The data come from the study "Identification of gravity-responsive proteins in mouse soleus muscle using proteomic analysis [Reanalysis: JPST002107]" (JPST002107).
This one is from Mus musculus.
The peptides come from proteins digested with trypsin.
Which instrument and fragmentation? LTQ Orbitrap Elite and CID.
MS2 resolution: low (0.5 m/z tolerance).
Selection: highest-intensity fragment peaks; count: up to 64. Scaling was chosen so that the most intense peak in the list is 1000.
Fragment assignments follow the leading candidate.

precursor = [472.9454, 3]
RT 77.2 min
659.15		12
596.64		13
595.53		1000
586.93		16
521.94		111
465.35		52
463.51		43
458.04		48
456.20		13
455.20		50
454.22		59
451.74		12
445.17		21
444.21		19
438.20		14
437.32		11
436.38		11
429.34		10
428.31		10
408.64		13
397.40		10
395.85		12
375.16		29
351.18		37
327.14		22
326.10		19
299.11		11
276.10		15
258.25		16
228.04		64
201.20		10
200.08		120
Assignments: 458.04 y4+ | 351.18 y6++ +DK | 465.35 y8++ +ID | 521.94 y9++ +I | 595.53 y10++ +F | 228.04 b2+ +(cam)-GL | 375.16 b3+ +F | 200.08 a2+
Shortlist:
1. (cam)-GLFIIDDKGILR 0.65
Measured neutral mass: 1415.814 Da